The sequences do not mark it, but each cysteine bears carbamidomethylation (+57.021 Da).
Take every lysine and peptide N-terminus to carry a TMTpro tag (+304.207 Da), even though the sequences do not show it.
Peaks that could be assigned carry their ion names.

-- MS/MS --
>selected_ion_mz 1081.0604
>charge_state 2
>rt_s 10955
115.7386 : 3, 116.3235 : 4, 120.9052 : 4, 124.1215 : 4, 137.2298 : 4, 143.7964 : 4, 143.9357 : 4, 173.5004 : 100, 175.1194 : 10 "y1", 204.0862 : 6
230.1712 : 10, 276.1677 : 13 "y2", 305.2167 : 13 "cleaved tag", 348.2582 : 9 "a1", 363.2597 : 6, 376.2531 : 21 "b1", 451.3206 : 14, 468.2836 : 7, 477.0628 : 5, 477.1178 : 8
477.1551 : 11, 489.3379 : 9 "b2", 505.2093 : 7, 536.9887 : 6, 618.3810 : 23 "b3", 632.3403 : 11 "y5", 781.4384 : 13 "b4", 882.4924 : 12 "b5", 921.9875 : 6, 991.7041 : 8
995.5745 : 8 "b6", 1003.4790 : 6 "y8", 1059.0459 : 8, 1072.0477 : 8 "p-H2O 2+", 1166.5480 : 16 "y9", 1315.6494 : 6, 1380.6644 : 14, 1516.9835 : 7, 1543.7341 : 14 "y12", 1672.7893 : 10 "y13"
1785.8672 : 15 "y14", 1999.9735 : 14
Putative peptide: ALEYTIYNQELNETR, 99%
Modified residues: only the fixed ones | Monoisotopic mass: 2160.1024 Da | Precursor error: +1.8 ppm | Explained intensity: 44% | Protein's organism: Mus musculus

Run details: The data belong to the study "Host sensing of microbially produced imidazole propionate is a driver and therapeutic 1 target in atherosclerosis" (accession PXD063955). Origin (species): Mus musculus. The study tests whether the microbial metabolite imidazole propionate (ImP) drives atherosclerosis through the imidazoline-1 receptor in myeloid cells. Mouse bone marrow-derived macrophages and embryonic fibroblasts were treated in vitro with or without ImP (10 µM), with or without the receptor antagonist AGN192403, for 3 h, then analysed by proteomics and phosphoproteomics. Peptides were produced with trypsin as the protease. Precursors were fragmented using HCD; instrument: Orbitrap Fusion.